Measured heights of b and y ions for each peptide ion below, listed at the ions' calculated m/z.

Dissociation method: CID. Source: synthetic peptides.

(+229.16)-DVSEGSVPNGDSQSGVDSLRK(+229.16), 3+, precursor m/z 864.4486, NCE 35
<pre>
345.20 : 9 = b1
366.75 : 35 = y4++
376.28 : 7 = y1
424.26 : 2 = y5++
444.27 : 6 = b2
502.31 : 2 = y7++
531.30 : 4 = b3
532.38 : 2 = y2
545.82 : 4 = y8++
609.85 : 2 = y9++
645.46 : 2 = y3
653.37 : 100 = y10++
660.34 : 13 = b4
710.88 : 2 = y11++
717.36 : 5 = b5
732.49 : 10 = y4
739.39 : 4 = y12++
796.42 : 2 = y13++
804.39 : 17 = b6
844.94 : 35 = y14++
847.52 : 4 = y5
894.48 : 5 = y15++
903.46 : 31 = b7
937.99 : 3 = y16++
946.59 : 1 = y6
966.50 : 22 = y17++
1003.61 : 2 = y7
1031.02 : 3 = y18++
1074.54 : 16 = y19++
1090.64 : 4 = y8
1108.54 : 5 = b20++
1114.56 : 3 = b9
1124.07 : 14 = y20++
1218.70 : 29 = y9
1286.61 : 25 = b11
1305.73 : 4 = y10
1373.64 : 1 = b12
1477.78 : 1 = y12
1501.70 : 1 = b13
1688.88 : 3 = y14
1859.85 : 9 = b17
</pre>

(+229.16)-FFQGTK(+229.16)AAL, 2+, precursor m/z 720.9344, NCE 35
<pre>
377.24 : 29 = b1
524.31 : 22 = b2
584.35 : 52 = b6++
619.87 : 100 = b7++
631.43 : 11 = y4
652.37 : 26 = b3
655.39 : 77 = b8++
709.39 : 5 = b4
732.48 : 6 = y5
789.50 : 37 = y6
810.43 : 7 = b5
917.56 : 21 = y7
1064.63 : 44 = y8
</pre>

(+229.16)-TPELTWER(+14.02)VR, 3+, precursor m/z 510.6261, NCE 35
<pre>
175.12 : 12 = y1
222.66 : 15 = y3++
274.19 : 5 = y2
287.18 : 9 = y4++
331.22 : 18 = b1
380.22 : 7 = y5++
428.27 : 3 = b2
430.74 : 7 = y6++
444.30 : 4 = y3
487.28 : 100 = y7++
557.31 : 69 = b3
573.35 : 5 = y4
600.33 : 33 = y9++
628.85 : 53 = b8++
670.40 : 37 = b4
678.38 : 26 = b9++
759.43 : 3 = y5
771.45 : 16 = b5
860.47 : 2 = y6
957.52 : 3 = b6
1086.57 : 5 = b7
</pre>

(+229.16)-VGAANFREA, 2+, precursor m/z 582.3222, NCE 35
<pre>
329.24 : 25 = b1
375.20 : 3 = y3
386.26 : 10 = b2
457.30 : 26 = b3
473.28 : 80 = b7++
522.27 : 7 = y4
528.33 : 28 = b4
537.80 : 44 = b8++
636.31 : 9 = y5
642.38 : 59 = b5
707.35 : 15 = y6
778.38 : 10 = y7
789.45 : 26 = b6
835.41 : 100 = y8
</pre>

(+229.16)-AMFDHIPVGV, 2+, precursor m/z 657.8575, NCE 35
<pre>
274.18 : 1 = y3
371.23 : 47 = y4
416.20 : 10 = b5++
442.24 : 3 = y8++
472.75 : 13 = b6++
484.31 : 4 = y5
521.27 : 5 = b7++
570.81 : 23 = b8++
599.32 : 14 = b9++
621.37 : 1 = y6
694.34 : 6 = b4
831.40 : 14 = b5
944.49 : 100 = b6
</pre>

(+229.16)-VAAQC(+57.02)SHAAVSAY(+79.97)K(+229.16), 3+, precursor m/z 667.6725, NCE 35
<pre>
329.24 : 3 = b1
345.67 : 2 = y3++
376.28 : 12 = y1
389.19 : 2 = y4++
400.28 : 2 = b2
438.73 : 1 = y5++
471.31 : 3 = b3
474.24 : 3 = y6++
492.25 : 50 = b7++
509.76 : 3 = y7++
527.77 : 87 = b8++
563.29 : 95 = b9++
578.29 : 4 = y8++
599.37 : 28 = b4
612.82 : 72 = b10++
619.31 : 24 = y2
621.81 : 7 = y9++
656.34 : 21 = b11++
690.34 : 22 = y3
691.86 : 9 = b12++
759.40 : 16 = b5
777.37 : 100 = y4
801.37 : 3 = y12++
813.37 : 6 = b13++
836.89 : 6 = y13++
846.43 : 16 = b6
876.44 : 31 = y5
947.48 : 25 = y6
983.49 : 3 = b7
1018.52 : 10 = y7
1054.53 : 1 = b8
</pre>

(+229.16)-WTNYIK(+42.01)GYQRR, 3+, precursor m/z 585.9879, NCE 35
<pre>
175.12 : 8 = y1
230.14 : 16 = y3++
311.67 : 2 = y4++
331.22 : 4 = y2
340.19 : 6 = y5++
416.25 : 26 = b1
425.24 : 9 = y6++
459.28 : 3 = y3
481.78 : 7 = y7++
517.30 : 8 = b2
539.30 : 5 = b6++
563.31 : 12 = y8++
567.81 : 7 = b7++
620.33 : 20 = y9++
622.34 : 3 = y4
631.34 : 71 = b3
649.34 : 3 = b8++
670.86 : 42 = y10++
679.36 : 18 = y5
713.37 : 1 = b9++
791.42 : 100 = b10++
794.40 : 86 = b4
849.47 : 10 = y6
907.49 : 39 = b5
1077.59 : 6 = b6
1134.61 : 4 = b7
1297.68 : 2 = b8
1425.74 : 2 = b9
</pre>